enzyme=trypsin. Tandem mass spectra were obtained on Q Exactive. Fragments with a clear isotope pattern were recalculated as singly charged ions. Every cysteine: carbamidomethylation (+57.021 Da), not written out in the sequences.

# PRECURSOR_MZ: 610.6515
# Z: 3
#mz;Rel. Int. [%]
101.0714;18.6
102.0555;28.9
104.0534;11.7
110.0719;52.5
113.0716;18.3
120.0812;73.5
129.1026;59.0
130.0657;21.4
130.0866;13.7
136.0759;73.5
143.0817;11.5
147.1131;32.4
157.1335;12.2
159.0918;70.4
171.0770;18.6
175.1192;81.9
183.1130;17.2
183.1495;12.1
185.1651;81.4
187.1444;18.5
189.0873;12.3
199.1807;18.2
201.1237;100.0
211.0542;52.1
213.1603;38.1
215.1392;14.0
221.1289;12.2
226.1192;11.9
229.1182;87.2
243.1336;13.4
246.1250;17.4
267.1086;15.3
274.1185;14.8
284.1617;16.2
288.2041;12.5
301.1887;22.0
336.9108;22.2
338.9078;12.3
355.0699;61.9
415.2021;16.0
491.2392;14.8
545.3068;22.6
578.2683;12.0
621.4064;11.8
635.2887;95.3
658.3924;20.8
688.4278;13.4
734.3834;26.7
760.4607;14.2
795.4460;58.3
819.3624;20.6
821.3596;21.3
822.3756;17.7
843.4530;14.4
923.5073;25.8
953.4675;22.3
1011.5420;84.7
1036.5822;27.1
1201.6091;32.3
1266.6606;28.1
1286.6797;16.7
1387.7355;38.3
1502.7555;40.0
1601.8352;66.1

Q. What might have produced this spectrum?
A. VEVDTSYLQHIEQLR
Probability correct: 0.99

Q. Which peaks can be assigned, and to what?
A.
immonium Q 101.0714
immonium E 102.0555
immonium H 110.0719
immonium Y 136.0759
y1 175.1192
a2 201.1237
b2 229.1182
y2 288.2041
y4 545.3068
b10-NH3²⁺ 578.2683
y5 658.3924
y6 795.4460
y7 923.5073
y8 1036.5822
y10 1286.6797
y11 1387.7355
y12 1502.7555
y13 1601.8352